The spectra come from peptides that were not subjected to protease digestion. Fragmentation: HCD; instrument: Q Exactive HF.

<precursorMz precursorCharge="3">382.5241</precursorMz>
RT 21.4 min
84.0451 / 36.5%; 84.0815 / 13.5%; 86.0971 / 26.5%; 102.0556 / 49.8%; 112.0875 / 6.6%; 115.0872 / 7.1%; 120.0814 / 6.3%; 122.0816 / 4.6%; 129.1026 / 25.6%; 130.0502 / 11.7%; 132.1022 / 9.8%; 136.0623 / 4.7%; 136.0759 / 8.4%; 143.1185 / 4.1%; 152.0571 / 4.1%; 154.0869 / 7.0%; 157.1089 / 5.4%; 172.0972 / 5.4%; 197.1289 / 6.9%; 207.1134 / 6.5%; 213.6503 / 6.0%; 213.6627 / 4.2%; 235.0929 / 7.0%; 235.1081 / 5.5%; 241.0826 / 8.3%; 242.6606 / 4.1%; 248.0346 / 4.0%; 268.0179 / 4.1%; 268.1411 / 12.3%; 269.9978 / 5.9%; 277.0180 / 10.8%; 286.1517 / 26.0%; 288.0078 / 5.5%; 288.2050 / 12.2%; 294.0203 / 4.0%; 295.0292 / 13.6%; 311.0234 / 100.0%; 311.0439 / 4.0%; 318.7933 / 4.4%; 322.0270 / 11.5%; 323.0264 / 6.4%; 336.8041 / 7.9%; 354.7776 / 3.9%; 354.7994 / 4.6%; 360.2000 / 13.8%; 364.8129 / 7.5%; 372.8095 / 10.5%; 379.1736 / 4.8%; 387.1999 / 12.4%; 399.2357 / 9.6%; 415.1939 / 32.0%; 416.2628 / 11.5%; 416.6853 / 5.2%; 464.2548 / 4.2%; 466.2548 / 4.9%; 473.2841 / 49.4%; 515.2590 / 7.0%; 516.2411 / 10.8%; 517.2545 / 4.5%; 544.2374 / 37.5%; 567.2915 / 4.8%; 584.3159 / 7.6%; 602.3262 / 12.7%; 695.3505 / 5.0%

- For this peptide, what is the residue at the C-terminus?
  Residue: leucine or isoleucine (L/I).

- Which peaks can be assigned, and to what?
  84.0451,imm E-H2O
86.0971,imm L/I
102.0556,imm E
112.0875,imm R-NH3
132.1022,y1
268.1411,b2-H2O
286.1517,b2
288.2050,y2
387.1999,a3
399.2357,y3-NH3
415.1939,b3
416.2628,y3
473.2841,y4
516.2411,a4
544.2374,b4
584.3159,y5-H2O
602.3262,y5

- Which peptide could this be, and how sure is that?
  REEEEGQRL
Estimated confidence: 99%
Lower-ranked matches: none